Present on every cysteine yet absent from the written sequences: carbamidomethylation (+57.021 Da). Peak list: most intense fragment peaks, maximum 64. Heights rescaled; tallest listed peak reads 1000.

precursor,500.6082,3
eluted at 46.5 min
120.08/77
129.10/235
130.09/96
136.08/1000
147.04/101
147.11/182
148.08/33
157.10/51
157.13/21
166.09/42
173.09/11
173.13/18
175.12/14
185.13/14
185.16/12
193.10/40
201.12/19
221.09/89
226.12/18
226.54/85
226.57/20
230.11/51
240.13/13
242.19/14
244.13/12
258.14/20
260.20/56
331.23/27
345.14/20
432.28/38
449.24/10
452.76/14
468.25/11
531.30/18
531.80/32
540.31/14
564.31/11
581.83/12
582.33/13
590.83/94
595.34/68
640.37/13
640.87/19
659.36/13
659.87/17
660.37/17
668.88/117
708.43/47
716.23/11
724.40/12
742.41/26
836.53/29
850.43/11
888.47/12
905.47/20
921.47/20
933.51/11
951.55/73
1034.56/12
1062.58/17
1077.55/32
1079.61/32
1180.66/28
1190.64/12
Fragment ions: {"y1": 147.11, "y2": 260.20, "y3": 331.23, "y4": 432.28, "y5": 595.34, "y6": 708.43, "y7": 836.53, "y8": 951.55, "y9": 1079.61, "y9++": 540.31, "y10": 1180.66, "y10++": 590.83, "y11++": 640.37, "y12++": 668.88, "b2": 221.09, "b8": 905.47, "y1-H2O": 129.10, "y1-NH3": 130.09, "y2-H2O": 242.19, "y9-NH3": 1062.58, "y9-H2O++": 531.30, "y9-NH3++": 531.80, "y10-H2O++": 581.83, "y12-H2O++": 659.87, "y12-NH3++": 660.37, "a2": 193.10, "internal GV": 157.10, "internal AI-CO": 157.13, "internal TA": 173.09, "internal VT-CO": 173.13, "internal AI": 185.13, "internal VT": 201.12, "internal TQ": 230.11, "internal GVT-H2O": 240.13, "internal DK": 244.13, "internal GVT": 258.14, "internal TQD": 345.14, "internal LYTA": 449.24, "Imm-Y": 136.08, "y10-H2O++ isotope": 582.33, "y11++ isotope": 640.87}
Top hit: YGVTQDKLYTAIK, 99%
Molecular formula: C69H110N16O21 | Calculated monoisotopic mass: 1498.8031 Da | Matched intensity: 82% | Bonds covered: 12 of 12 | Source protein: ATPase with chaperone activity, ATP-binding subunit (Ferpe_0227, H9UA35) | Residues: 135-147 | Neutral mass: 1498.803 Da | Stretches of unproven order: none

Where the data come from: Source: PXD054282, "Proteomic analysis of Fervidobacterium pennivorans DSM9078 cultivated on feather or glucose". Biological source: Fervidobacterium pennivorans DSM 9078. The sample: strain: DSM 9078; genome: CP003260. The protein sample was treated with trypsin for digestion. Recorded on Orbitrap Exploris 480.